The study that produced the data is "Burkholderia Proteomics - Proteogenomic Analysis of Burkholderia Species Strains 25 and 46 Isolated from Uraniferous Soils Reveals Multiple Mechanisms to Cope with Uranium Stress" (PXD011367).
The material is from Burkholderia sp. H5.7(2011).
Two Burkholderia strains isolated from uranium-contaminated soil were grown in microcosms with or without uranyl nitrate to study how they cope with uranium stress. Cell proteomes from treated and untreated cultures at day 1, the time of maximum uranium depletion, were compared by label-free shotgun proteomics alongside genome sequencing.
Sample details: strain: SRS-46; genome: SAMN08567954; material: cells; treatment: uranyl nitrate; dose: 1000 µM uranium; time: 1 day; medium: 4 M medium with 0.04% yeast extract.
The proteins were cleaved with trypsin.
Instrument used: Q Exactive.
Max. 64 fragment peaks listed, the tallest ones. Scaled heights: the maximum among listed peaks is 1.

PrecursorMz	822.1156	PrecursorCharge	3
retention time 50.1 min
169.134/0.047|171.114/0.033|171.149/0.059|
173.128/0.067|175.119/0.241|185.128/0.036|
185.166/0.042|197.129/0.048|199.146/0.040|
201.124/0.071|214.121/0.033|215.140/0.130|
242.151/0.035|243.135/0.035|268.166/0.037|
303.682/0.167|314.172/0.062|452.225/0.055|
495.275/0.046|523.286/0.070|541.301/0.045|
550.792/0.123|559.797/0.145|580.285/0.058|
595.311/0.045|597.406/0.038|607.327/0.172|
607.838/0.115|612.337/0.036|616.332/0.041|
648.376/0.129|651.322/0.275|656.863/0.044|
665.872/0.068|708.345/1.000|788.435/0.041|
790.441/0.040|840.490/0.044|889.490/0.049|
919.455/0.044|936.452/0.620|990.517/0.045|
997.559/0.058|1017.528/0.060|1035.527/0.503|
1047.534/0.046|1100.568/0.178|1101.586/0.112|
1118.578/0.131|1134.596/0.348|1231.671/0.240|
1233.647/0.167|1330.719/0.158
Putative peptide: ELANLANKYTLVVVDIGAQNYR - 99%
Mass error: +5.2 ppm | Matched intensity: 80% | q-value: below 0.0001 | Observed mass: 2463.325 Da
Peaks accounted for: 175.12 [y1], 452.23 [y3], 580.29 [y4], 651.32 [y5], 708.35 [y6], 936.45 [y8], 1035.53 [y9], 1134.60 [y10], 1233.65 [y11], 243.14 [b2], 314.17 [b3], 541.30 [b5], 612.34 [b6], 1017.53 [b9], 1118.58 [b10], 559.80 [b10++], 1231.67 [b11], 616.33 [b11++], 1330.72 [b12], 665.87 [b12++], 523.29 [b5-H2O], 595.31 [b6-NH3], 1100.57 [b10-H2O], 550.79 [b10-H2O++], 607.33 [b11-H2O++], 656.86 [b12-H2O++], 215.14 [a2], 171.11 [int. IG], 171.15 [int. VV-CO], 185.13 [int. LA], 199.15 [int. VV], 242.15 [int. IGA]